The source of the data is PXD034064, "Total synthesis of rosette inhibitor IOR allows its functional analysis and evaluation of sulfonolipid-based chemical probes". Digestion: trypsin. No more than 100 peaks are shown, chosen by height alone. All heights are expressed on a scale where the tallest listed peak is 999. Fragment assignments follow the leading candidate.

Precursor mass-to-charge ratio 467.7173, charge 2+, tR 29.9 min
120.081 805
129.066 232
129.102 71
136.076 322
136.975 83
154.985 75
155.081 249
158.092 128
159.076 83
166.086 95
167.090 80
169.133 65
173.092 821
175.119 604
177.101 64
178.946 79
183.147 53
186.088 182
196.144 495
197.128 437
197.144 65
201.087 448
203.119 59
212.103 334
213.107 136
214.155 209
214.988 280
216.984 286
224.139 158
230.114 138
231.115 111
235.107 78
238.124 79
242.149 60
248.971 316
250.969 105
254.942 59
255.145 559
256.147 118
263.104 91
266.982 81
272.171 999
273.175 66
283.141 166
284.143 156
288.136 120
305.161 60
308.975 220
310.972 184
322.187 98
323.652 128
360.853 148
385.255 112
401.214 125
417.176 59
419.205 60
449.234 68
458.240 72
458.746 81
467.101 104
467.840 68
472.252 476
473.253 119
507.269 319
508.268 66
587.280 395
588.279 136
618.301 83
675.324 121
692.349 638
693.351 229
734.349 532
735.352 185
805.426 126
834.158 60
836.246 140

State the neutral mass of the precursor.
933.420 Da, calculated as (m/z − 1.00728) × 2.

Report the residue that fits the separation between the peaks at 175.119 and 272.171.
The step is 97.052; proline (P) has residue mass 97.053 and matches it.

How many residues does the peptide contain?
Its length is 8 residues.

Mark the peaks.
y1+ 175.119
y2+ 272.171
y3+ 401.214
y4+ 472.252
y5+ 587.280
y6+ 734.349
b2+ 201.087
y1-NH3+ 158.092
y2-NH3+ 255.145
a2+ 173.092
int. FD-CO 235.107
int. FD 263.104
immonium F 120.081
y2-NH3+ iso1 256.147
y2+ iso1 273.175
y4+ iso1 473.253
y5+ iso1 588.279
y6+ iso1 735.352

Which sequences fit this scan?
1. AEFDAEPR: 0.99

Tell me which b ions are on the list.
b2.

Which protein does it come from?
bleomycin hydrolase (PTSG_10848, F2URJ7, Salpingoeca rosetta), residues 16 to 23.